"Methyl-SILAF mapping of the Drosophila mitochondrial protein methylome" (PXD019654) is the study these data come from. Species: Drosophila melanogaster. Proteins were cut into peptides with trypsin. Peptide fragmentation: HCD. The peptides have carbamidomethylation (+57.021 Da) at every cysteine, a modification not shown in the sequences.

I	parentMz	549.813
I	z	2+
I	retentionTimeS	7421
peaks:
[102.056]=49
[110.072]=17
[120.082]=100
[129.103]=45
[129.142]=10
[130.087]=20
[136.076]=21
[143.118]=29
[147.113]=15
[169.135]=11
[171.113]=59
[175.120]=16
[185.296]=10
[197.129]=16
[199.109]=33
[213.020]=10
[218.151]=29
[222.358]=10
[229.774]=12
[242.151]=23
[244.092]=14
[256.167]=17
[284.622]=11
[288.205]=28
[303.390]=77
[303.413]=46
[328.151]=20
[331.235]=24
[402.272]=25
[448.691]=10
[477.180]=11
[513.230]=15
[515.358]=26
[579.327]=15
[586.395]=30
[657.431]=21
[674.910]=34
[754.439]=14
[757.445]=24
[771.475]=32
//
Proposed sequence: (fo)-GLENAALALAK
Est. probability: 0.90
Alternative assignments: none in contention
Mods: formylation on the N-terminus | Calculated mass: 1097.6081 Da | Cleavages seen: 9 of 10 | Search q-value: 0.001
Peaks accounted for: 171.113: a2, 102.056: Imm-E, 129.103: y1-H2O, 199.109: b2, 771.475: y8, 586.395: y6, 218.151: y2, 515.358: y5, 402.272: y4, 331.235: y3, 657.431: y7, 328.151: b3, 130.087: y1-NH3, 256.167: internal AAL, 513.230: b5, 147.113: y1